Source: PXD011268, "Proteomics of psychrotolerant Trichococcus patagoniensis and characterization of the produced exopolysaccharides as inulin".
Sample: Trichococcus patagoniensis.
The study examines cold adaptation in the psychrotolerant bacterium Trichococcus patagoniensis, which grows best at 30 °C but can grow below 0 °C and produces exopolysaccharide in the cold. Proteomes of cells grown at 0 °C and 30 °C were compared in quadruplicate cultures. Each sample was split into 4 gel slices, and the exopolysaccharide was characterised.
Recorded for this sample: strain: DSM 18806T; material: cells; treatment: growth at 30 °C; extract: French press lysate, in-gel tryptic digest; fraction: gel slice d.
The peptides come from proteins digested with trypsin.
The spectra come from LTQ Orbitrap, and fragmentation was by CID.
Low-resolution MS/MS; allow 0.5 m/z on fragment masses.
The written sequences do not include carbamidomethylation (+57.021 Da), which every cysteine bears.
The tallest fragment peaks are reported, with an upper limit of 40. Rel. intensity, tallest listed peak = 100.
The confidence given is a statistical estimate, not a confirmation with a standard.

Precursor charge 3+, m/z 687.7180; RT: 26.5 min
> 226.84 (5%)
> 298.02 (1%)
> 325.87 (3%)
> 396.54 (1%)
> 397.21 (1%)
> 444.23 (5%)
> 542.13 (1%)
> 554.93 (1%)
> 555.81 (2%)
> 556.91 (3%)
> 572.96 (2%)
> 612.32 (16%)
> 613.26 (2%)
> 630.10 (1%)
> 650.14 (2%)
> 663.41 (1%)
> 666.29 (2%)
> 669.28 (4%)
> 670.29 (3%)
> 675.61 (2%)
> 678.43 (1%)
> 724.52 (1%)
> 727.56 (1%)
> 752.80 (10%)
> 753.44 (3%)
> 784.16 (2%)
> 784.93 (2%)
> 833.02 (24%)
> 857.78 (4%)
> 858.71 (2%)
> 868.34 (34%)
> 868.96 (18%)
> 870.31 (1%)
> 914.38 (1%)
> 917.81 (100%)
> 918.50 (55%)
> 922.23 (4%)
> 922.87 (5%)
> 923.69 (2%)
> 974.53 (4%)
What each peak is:
m/z 752.80: y16++
m/z 833.02: y17++
m/z 868.34: y18++
m/z 917.81: y19++
m/z 612.32: y19+++
m/z 974.53: y20++
m/z 226.84: b2
m/z 325.87: b3
m/z 556.91: b5
m/z 922.23: b19++
Match: IIVACGSGVATSQTVASKLAK
Confidence: 0.90
Mods: only the fixed ones
Theoretical neutral mass: 2060.1300 Da
Precursor mass error: +1.1 ppm
Bond coverage: 6 of 20
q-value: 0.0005
From protein: PTS system IIB component (Gat family) (C8U37_110107, A0A2T5IK50)
Protein positions: 4-24
Protein's organism: Trichococcus patagoniensis
Precursor neutral mass: 2060.132 Da
Order taken from the database: G6-L19, A20-K21